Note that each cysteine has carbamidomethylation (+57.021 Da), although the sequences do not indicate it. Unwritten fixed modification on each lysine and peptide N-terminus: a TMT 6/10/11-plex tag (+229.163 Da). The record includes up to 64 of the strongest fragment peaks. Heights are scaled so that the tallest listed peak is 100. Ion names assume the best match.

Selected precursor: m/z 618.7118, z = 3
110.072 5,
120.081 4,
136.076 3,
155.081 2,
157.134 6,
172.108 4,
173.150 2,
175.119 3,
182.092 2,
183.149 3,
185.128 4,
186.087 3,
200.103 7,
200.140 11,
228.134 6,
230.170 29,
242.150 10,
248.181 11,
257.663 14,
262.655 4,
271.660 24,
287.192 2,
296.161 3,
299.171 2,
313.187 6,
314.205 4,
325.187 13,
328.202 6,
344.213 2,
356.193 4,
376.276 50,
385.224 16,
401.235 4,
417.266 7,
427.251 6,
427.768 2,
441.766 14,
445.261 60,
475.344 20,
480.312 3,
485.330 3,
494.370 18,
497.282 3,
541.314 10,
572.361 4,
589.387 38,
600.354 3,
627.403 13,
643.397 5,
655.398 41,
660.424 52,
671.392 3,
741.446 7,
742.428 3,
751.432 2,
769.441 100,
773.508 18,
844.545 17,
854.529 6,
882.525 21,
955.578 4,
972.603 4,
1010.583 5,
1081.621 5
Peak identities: [(376.28, "y1"), (475.34, "y2"), (589.39, "y3"), (660.42, "y4"), (773.51, "y5"), (844.55, "y6"), (972.60, "y7"), (287.19, "b1"), (344.21, "b2"), (445.26, "b3"), (655.40, "b5"), (769.44, "b6"), (882.53, "b7"), (1010.58, "b8"), (1081.62, "b9"), (572.36, "y3-NH3"), (643.40, "y4-NH3"), (955.58, "y7-NH3"), (427.25, "b3-H2O"), (751.43, "b6-H2O"), (417.27, "a3"), (627.40, "a5"), (741.45, "a6"), (854.53, "a7"), (157.13, "int. AI-CO"), (172.11, "int. QA-CO"), (185.13, "int. AI"), (186.09, "int. AN"), (200.10, "int. QA"), (200.14, "int. IN-CO"), (228.13, "int. IN"), (242.15, "int. IQ"), (299.17, "int. IAN"), (313.19, "int. IQA"), (325.19, "int. PIN"), (356.19, "int. NIQ"), (230.17, "whole tag")]
Leading candidate: GGTPINIQAIANVK (prob. 99%)
PTMs: only the fixed ones | Formula: C77[13C]8H146N20[15N]2O23 | Calculated mass: 1853.1140 Da | Precursor error: -0.2 ppm | Bond coverage: 12 of 13 | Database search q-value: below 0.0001 | Neutral mass: 1853.114 Da | Order not fixed by the main ion series: P4-I5

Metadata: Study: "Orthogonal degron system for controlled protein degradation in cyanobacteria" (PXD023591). Taxonomy: Synechococcus elongatus PCC 7942 = FACHB-805. Experimental condition: strain: PCC 7942; method: TMT labelling, nanoLC-MS/MS Q Exactive HF-X, HCD DDA; mixed conditions: uninduced, 2 h induced, 4 h induced degron system (3 replicates each). Digestion of the proteins employed trypsin.